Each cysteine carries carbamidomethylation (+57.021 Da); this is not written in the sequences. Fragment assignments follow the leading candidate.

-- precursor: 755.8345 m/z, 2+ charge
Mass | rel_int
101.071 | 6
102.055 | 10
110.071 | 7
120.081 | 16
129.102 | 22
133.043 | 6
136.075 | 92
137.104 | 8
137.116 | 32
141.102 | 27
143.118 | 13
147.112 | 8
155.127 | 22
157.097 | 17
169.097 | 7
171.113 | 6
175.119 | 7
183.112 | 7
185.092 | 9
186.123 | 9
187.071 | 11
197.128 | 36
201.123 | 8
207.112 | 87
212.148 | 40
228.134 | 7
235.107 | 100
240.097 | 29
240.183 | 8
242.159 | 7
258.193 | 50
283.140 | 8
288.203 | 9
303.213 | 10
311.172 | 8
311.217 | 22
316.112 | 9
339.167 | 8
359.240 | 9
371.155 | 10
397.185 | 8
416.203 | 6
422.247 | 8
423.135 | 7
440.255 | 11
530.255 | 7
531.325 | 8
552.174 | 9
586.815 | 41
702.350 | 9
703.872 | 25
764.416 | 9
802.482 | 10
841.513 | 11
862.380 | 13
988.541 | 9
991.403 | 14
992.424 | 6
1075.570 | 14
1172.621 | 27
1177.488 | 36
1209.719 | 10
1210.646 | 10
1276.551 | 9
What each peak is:
y1 +K(+8.01)	155.127
y2 +G	212.148
y3 +V	311.217
y4 +E	440.255
y6 +DF	702.350
y7 +C	862.380
y10 +GEE	1177.488
y11 +V	1276.551
b2 +YA	235.107
y1-H2O	137.116
y4-H2O	422.247
a2	207.112
internal VG-CO	129.102
internal AV-CO	143.118
internal VG	157.097
internal AV	171.113
internal GE	187.071
internal AVG	228.134
internal GEE	316.112
internal CDF	423.135
internal ECDF	552.174
immonium E	102.055
immonium F	120.081
immonium C(cam)	133.043
immonium Y	136.075
Possible sequences:
- YAVGEECDFEVGK(+8.01) 99%
Mods: a heavy SILAC label on K13
Molecular formula: C59[13C]6H95N13[15N]2O24S
Share of listed intensity explained: 55%
Backbone bonds with an ion: 8 of 12
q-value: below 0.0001
Precursor neutral mass: 1509.654 Da
Residues whose order the peaks leave open: Y1-A2, G4-E6, D8-F9

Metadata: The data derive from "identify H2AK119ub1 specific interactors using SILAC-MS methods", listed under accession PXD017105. The sample originates from Homo sapiens. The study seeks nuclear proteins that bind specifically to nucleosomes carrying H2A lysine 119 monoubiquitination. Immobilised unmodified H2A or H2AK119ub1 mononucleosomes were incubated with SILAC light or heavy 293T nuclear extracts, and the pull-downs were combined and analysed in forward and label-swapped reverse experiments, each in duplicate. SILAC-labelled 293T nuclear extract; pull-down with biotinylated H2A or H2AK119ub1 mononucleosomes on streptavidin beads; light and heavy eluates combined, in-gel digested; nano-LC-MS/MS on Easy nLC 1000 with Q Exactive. Enzyme: trypsin. Instrument and fragmentation method: Q Exactive, HCD.